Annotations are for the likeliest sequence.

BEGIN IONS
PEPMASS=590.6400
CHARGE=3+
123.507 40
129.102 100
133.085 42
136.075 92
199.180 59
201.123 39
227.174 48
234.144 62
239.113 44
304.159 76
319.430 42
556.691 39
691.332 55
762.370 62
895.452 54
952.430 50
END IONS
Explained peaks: y1-H2O 129.102 | y4-NH3++ 201.123 | y2 234.144 | b6 691.332 | b7 762.370 | y8 895.452
Assignment: KSDFVNALDQFSIASK, 90%
Formula: C79H124N20O26
Precursor mass error: -0.8 ppm
Explained intensity: 41%
Bond coverage: 4 of 15
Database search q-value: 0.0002
From protein: Tetratricopeptide repeat protein (SAMN05444388_102435, A0A1M5J9F8)
Location: 40-55
Protein's organism: Flavobacterium johnsoniae
Stretches of unproven order: K1-N6, D9-A14, S15-K16

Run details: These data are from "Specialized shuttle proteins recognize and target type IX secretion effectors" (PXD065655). Source organism: Flavobacterium johnsoniae. The enzyme used for digestion was trypsin. Which instrument? Q Exactive Plus. These are deconvoluted peaks, so an ion of higher charge, the precursor included, can appear at its 1+ m/z.